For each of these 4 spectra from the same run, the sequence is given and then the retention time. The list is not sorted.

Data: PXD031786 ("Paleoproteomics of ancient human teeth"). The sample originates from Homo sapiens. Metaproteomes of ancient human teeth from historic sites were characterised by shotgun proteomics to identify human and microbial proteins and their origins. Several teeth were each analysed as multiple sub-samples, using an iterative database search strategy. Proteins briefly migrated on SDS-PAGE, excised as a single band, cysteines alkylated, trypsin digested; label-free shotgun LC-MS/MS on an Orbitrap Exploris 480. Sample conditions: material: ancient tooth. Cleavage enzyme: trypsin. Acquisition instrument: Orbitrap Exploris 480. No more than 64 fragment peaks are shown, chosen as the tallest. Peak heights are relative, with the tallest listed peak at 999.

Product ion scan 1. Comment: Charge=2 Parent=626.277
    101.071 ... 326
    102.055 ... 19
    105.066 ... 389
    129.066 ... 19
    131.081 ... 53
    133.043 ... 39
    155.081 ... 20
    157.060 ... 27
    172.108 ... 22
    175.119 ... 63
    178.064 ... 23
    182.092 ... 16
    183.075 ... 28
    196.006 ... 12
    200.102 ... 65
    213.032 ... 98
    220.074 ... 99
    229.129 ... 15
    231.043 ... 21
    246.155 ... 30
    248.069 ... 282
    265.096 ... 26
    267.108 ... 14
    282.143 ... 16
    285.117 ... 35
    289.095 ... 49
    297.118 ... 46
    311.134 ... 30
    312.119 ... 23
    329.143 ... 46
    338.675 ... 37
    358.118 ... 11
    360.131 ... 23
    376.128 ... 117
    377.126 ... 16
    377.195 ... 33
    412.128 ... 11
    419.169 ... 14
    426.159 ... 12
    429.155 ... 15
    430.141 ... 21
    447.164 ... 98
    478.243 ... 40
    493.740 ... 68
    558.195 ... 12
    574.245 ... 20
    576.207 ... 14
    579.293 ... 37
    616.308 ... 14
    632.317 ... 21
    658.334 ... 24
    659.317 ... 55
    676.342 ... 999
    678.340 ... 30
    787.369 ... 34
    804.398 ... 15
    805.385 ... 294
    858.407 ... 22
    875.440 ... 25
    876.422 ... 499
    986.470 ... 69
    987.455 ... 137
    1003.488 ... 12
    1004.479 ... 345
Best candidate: SC(cam)QAQ(deam)PTTMAR
How sure: 99%
Peak identities:
y1: 175.119
y2: 246.155
y3: 377.195
y4: 478.243
y5: 579.293
y6: 676.342
y6++: 338.675
y7: 805.385
y8: 876.422
y9: 1004.479
b2: 248.069
b3: 376.128
b4: 447.164
b5: 576.207
y2-NH3: 229.129
y6-H2O: 658.334
y6-NH3: 659.317
y7-H2O: 787.369
y8-H2O: 858.407
y9-H2O: 986.470
y9-NH3: 987.455
y9-H2O++: 493.740
y10-NH3++: 574.245
b3-H2O: 358.118
b4-H2O: 429.155
b4-NH3: 430.141
b5-H2O: 558.195
a2: 220.074
a4: 419.169
internal QA-CO: 172.108
internal QA: 200.102
internal C(cam)Q: 289.095
internal QAQ(deam): 329.143
internal C(cam)QA: 360.131
Q immonium: 101.071
C(cam) immonium: 133.043
tR = 10.1 min

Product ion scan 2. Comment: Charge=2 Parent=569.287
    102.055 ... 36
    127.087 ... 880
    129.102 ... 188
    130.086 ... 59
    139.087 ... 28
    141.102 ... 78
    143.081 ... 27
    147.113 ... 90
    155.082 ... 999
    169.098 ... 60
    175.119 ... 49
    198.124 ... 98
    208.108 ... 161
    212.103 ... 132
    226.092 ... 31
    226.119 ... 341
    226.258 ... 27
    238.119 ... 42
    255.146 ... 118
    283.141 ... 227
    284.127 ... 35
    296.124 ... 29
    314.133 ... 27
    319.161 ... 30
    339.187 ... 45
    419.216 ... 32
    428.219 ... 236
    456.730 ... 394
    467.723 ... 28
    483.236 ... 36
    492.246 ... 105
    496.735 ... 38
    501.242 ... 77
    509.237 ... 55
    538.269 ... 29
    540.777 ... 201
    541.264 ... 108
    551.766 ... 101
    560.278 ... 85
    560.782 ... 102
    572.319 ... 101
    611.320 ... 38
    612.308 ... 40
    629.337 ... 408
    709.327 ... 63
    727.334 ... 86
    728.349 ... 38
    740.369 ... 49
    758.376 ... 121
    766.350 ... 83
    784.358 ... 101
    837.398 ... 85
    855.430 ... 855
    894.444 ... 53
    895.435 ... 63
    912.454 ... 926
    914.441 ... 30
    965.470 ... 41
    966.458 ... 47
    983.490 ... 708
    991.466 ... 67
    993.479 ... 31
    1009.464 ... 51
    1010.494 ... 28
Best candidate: GPAGPQ(deam)GPRGDK
How sure: 99%
Peak identities:
y1: 147.113
y3: 319.161
y5: 572.319
y6: 629.337
y7: 758.376
y8: 855.430
y8++: 428.219
y9: 912.454
y9++: 456.730
y10: 983.490
y10++: 492.246
y11++: 540.777
b2: 155.082
b3: 226.119
b4: 283.141
b6: 509.237
b11: 991.466
y1-H2O: 129.102
y1-NH3: 130.086
y6-H2O: 611.320
y6-NH3: 612.308
y7-H2O: 740.369
y8-H2O++: 419.216
y9-H2O: 894.444
y9-NH3: 895.435
y10-NH3: 966.458
b3-H2O: 208.108
a2: 127.087
a3: 198.124
a4: 255.146
parent-H2O++: 560.278
internal PA-CO: 141.102
internal PA: 169.098
internal GPQ(deam): 284.127
parent-H2O++ isotope: 560.782
tR = 5.7 min

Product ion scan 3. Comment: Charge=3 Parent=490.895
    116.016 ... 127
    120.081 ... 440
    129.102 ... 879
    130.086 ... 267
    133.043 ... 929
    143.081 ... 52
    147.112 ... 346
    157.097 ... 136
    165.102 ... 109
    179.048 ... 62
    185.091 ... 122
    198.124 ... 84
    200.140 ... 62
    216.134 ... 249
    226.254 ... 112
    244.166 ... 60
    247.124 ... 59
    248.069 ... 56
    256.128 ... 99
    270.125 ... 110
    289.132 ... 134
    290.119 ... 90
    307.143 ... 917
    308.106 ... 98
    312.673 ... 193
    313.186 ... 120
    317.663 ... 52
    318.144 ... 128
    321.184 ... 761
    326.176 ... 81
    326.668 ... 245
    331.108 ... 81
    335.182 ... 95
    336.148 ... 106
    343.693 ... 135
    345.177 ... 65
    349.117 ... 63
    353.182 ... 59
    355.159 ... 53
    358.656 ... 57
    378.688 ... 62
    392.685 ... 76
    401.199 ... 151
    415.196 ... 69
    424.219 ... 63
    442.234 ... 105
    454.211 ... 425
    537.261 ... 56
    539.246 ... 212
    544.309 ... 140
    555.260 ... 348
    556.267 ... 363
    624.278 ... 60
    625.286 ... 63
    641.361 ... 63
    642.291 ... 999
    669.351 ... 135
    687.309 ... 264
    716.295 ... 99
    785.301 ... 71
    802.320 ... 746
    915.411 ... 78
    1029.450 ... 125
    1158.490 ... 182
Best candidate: PSKENLC(cam)STFC(cam)K
How sure: 99%
Peak identities:
y1: 147.112
y2: 307.143
y3: 454.211
y4: 555.260
y5: 642.291
y6: 802.320
y7: 915.411
y8: 1029.450
y9: 1158.490
y11++: 687.309
b2: 185.091
b3: 313.186
b3++: 157.097
b4: 442.234
b5: 556.267
b6: 669.351
b6++: 335.182
b7++: 415.196
y1-H2O: 129.102
y1-NH3: 130.086
y2-H2O: 289.132
y2-NH3: 290.119
y5-H2O: 624.278
y6-NH3: 785.301
b4-H2O: 424.219
b5-NH3: 539.246
b5-NH3++: 270.125
b6-H2O++: 326.176
b6-NH3++: 326.668
a6: 641.361
internal SK-H2O: 198.124
internal SK: 216.134
internal C(cam)S: 248.069
internal FC(cam): 308.106
internal C(cam)ST-H2O: 331.108
internal SKE: 345.177
internal C(cam)ST: 349.117
F immonium: 120.081
C(cam) immonium: 133.043
tR = 12.5 min

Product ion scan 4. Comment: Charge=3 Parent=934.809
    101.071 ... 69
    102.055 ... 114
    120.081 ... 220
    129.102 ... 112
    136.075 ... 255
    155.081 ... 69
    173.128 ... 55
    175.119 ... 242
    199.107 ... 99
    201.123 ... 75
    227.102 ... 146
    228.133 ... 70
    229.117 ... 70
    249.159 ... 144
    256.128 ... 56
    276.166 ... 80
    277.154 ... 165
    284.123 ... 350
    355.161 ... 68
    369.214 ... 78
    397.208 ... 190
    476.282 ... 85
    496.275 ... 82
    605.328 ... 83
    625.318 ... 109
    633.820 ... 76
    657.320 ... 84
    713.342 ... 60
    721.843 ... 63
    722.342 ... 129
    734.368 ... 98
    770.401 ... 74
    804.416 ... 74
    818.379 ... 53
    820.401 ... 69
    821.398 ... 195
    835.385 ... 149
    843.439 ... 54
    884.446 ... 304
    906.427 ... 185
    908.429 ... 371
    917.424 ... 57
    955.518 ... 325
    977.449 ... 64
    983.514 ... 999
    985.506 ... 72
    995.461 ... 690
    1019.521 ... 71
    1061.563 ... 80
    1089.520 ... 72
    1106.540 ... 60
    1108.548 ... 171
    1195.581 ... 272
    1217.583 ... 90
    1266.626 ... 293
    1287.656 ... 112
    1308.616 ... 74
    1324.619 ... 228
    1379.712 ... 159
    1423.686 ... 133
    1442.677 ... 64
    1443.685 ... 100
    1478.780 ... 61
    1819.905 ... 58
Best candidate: RELEELNVPGEIVESLSSSEESITR
How sure: 99%
Peak identities:
y1: 175.119
y2: 276.166
y4: 476.282
y5: 605.328
y6: 734.368
y7: 821.398
y8: 908.429
y9: 995.461
y10: 1108.548
y11: 1195.581
y12: 1324.619
y13: 1423.686
y17: 1819.905
b5: 657.320
b6: 770.401
b7: 884.446
b8: 983.514
b11: 1266.626
b11++: 633.820
b12: 1379.712
b13: 1478.780
b14++: 804.416
y9-H2O: 977.449
b4-NH3++: 256.128
a8: 955.518
internal PG: 155.081
internal SL-CO: 173.128
internal SL: 201.123
internal LN: 228.133
internal VE: 229.117
internal PGE: 284.123
internal PGEI: 397.208
internal PGEIV: 496.275
internal PGEIVE: 625.318
E immonium: 102.055
tR = 29.8 min